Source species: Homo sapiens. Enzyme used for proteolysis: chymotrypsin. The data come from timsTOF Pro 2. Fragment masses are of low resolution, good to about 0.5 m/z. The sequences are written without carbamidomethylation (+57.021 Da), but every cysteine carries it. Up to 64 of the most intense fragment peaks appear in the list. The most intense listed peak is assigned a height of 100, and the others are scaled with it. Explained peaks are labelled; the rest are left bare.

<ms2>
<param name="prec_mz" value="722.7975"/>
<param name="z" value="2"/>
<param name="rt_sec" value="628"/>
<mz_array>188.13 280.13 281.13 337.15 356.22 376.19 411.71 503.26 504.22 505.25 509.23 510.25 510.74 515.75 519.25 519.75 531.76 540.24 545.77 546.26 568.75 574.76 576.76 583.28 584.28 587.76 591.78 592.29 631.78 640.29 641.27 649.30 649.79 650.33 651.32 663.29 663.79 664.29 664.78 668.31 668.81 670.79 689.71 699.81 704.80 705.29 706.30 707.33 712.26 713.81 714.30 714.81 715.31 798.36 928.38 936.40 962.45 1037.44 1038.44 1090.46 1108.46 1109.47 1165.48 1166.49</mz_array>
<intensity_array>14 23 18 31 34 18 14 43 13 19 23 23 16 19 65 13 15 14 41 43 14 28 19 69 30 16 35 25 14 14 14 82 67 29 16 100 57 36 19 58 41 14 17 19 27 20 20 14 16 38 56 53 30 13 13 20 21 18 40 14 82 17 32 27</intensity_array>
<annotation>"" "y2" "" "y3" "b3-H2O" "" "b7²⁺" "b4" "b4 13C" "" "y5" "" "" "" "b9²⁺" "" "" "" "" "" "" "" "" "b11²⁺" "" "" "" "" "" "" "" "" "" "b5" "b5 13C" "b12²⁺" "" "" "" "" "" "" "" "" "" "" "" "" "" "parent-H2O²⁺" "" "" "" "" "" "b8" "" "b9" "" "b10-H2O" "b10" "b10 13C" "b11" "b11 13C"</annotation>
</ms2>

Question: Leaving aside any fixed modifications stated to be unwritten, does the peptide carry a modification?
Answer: No modification to report.

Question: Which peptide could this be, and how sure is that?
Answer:
1) HVHEFGDNTAGCT	near certain, 99%

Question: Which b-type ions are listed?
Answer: b4, b5, b7, b8, b9, b10, b11 and b12.